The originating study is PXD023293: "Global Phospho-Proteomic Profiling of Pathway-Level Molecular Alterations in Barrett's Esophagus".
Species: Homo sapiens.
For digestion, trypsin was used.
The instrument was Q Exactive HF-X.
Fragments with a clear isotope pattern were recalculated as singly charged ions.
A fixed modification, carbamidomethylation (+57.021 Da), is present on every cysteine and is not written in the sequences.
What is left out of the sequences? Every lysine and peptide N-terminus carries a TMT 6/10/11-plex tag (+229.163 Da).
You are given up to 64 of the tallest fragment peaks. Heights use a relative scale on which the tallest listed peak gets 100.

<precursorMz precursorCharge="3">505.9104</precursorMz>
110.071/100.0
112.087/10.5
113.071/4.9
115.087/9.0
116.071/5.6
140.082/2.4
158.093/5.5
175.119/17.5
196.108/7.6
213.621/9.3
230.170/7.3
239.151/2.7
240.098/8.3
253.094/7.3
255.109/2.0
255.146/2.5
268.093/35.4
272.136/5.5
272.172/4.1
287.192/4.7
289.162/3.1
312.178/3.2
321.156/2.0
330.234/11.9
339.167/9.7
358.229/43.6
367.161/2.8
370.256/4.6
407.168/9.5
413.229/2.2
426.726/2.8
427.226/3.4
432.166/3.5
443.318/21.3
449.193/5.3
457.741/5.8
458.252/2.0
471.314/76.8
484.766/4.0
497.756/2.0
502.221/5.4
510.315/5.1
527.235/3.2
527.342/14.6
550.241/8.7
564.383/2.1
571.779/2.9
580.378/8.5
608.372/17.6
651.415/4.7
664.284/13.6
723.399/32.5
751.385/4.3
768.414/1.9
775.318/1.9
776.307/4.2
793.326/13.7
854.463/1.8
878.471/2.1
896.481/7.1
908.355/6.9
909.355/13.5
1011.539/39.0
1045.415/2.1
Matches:
* GALHDENTCNR, 99%
PTMs: only the fixed ones
Theoretical neutral mass: 1514.7099 Da
Precursor error: -0.3 ppm
Cleavages seen: 10 of 10
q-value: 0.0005
Source protein: Integrin beta-3 (ITGB3, P05106)
Location: 649-659
Organism: Homo sapiens
Measured neutral mass: 1514.709 Da
Stretches of unproven order: none
Fragment assignments: immonium H 110.07, immonium R-NH3 112.09, y1-NH3 158.09, y1 175.12, whole tag 230.17, HD internal 253.09, y2-NH3 272.14, b1 287.19, y2 289.16, a2 330.23, b2 358.23, b6^2 426.73, y3-NH3 432.17, a3 443.32, y3 449.19, b3 471.31, y4 550.24, a4 580.38, b4 608.37, y5 664.28, b5 723.40, y6-H2O 775.32, y6-NH3 776.31, y6 793.33, y7 908.36, y8 1045.42